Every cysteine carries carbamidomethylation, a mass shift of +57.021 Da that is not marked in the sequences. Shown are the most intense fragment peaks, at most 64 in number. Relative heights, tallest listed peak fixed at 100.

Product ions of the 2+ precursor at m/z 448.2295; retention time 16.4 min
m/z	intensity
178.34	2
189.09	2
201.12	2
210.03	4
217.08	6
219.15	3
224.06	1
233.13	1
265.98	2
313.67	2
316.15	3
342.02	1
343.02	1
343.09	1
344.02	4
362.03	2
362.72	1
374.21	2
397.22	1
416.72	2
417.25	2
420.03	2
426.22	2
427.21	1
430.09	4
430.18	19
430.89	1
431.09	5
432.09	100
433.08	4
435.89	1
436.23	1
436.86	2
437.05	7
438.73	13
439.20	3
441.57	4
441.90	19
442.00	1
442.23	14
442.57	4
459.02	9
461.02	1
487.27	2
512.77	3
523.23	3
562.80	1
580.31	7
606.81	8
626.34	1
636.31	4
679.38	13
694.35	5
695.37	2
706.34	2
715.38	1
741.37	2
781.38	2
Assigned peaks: none made
Proposed sequence: no peptide assigned

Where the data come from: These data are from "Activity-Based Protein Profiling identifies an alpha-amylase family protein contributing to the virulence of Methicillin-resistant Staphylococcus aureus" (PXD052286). The biological source of the sample is Staphylococcus aureus. Recorded for this sample: strain: USA300 JE2; material: cells; medium: tryptic soy agar with 100 mM MgCl2; time: 24 h growth; extract: streptavidin enrichment of probe-labelled proteins. Proteolysis: trypsin. Data were collected with CID fragmentation on LTQ Orbitrap.